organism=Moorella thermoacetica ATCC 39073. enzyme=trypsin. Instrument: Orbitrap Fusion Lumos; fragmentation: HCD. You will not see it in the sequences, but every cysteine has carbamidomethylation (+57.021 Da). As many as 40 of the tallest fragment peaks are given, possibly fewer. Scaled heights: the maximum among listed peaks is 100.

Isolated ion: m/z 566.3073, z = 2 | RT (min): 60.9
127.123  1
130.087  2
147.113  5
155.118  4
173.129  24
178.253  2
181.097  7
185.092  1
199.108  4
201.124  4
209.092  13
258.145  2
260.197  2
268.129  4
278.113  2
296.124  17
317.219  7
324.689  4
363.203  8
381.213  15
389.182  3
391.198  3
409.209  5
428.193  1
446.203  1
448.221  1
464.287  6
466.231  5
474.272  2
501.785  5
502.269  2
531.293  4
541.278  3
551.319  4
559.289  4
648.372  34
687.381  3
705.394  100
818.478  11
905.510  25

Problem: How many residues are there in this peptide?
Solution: Its length is 11 residues.

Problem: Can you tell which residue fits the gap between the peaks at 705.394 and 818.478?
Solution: gap=113.084; residue=leucine or isoleucine (L/I); residue mass=113.084

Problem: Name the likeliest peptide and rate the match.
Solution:
1. EPSLGPSFGIK (confidence 0.99)

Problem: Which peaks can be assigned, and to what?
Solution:
| m/z | ion |
|---|---|
| 130.087 | y1-NH3 |
| 147.113 | y1 |
| 173.129 | internal-SL-CO |
| 185.092 | internal-PS |
| 199.108 | a2 |
| 201.124 | internal-SL |
| 209.092 | b2-H2O |
| 258.145 | internal-SLG |
| 260.197 | y2 |
| 296.124 | b3-H2O |
| 317.219 | y3 |
| 324.689 | y6²⁺ |
| 389.182 | internal-GPSF |
| 409.209 | b4-H2O |
| 464.287 | y4 |
| 466.231 | b5-H2O |
| 501.785 | y10²⁺ |
| 502.269 | internal-PSFGI |
| 551.319 | y5 |
| 648.372 | y6 |
| 687.381 | y7-H2O |
| 705.394 | y7 |
| 818.478 | y8 |
| 905.510 | y9 |

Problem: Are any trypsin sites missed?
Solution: Zero.

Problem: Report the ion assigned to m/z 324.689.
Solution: m/z 324.689 is labelled y6²⁺, which refers to the last 6 residues (PSFGIK), charge 2+.

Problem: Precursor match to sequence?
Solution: From the calculated m/z, 566.3059, an error of +2.5 ppm follows.

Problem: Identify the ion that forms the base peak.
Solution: The annotation at m/z 705.394 is y7, which stands for the last 7 residues (GPSFGIK), charge 1+.